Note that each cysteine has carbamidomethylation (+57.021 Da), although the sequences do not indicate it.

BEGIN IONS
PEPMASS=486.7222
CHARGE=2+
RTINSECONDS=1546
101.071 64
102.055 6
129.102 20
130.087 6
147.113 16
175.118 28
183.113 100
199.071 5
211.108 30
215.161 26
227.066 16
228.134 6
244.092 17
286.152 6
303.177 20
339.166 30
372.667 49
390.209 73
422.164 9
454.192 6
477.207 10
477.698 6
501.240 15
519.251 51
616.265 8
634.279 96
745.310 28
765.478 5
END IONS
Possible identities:
1. [-17.0265]-QVQDESQR (prob. 0.99)
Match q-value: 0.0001 | Source protein: Plectin (Plec, Q9QXS1) | Protein's organism: Mus musculus | Precursor neutral mass: 971.430 Da | Order taken from the database: Q1-V2
Fragment ions: imm Q = 101.071 | imm E = 102.055 | y1 = 175.118 | a2 = 183.113 | b2 = 211.108 | int VQ = 228.134 | int QD = 244.092 | y2-NH3 = 286.152 | y2 = 303.177 | b3 = 339.166 | y6-H2O++ = 372.667 | y3 = 390.209 | b4 = 454.192 | y4-H2O = 501.240 | y4 = 519.251 | y5-H2O = 616.265 | y5 = 634.279 | y6-NH3 = 745.310

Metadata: The sample analysed here came from Mus musculus. Sample conditions: strain: mHippoE-2; material: hippocampal cell line lysate; extract: RNA pulldown, streptavidin-agarose, biotin elution. The peptides result from digestion with trypsin. MS instrument: Q Exactive HF.